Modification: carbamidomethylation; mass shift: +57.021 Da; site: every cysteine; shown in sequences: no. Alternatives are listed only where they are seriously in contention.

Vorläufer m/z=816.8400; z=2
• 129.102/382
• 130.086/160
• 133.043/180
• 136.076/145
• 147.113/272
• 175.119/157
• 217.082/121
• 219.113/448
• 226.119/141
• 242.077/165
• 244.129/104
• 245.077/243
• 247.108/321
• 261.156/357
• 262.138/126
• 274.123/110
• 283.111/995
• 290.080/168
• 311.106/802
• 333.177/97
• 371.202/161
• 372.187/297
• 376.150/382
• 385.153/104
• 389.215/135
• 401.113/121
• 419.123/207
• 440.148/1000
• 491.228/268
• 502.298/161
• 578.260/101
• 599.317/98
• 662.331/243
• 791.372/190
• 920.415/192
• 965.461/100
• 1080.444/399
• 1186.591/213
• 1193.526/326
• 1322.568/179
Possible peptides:
  M(+15.99)YELCEECLQNK | near certain, 99%
Theoretical neutral mass: 1631.6630 Da | Precursor mass error: +1.5 ppm | Bond coverage: 10 of 11 | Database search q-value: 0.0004 | Protein: Ubiquitin-protein ligase E3A (LOC118263371, A0A2H1VIH1) | Location: 188-199 | Protein's organism: Spodoptera frugiperda | Stretches of unproven order: M1-Y2
Labelled peaks: y1 at 147.113, y2 at 261.156, y3 at 389.215, y4 at 502.298, y5 at 662.331, y6 at 791.372, y7 at 920.415, y8 at 1080.444, y9 at 1193.526, y10 at 1322.568, b2 at 311.106, b3 at 440.148, y1-H2O at 129.102, y1-NH3 at 130.086, y2-NH3 at 244.129, y3-H2O at 371.202, y3-NH3 at 372.187, b2-CH4SO at 247.108, b3-CH4SO at 376.150, a2 at 283.111, internal-LC at 274.123, internal-CE at 290.080, internal-CEE-H2O at 401.113, internal-CEE at 419.123, imm C(cam) at 133.043, imm Y at 136.076

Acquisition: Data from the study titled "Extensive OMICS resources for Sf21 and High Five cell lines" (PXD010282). Species in the dataset: Spodoptera frugiperda and Trichoplusia ni. Conditions of this sample: strain: Sf21; material: cells; extract: tryptic peptides, high pH reversed-phase prefractionated; method: MaxQuant Andromeda peak list, HCD FTMS. Proteins were cut into peptides with trypsin. Fragment m/z values are singly charged equivalents where a charge could be assigned, and as recorded otherwise.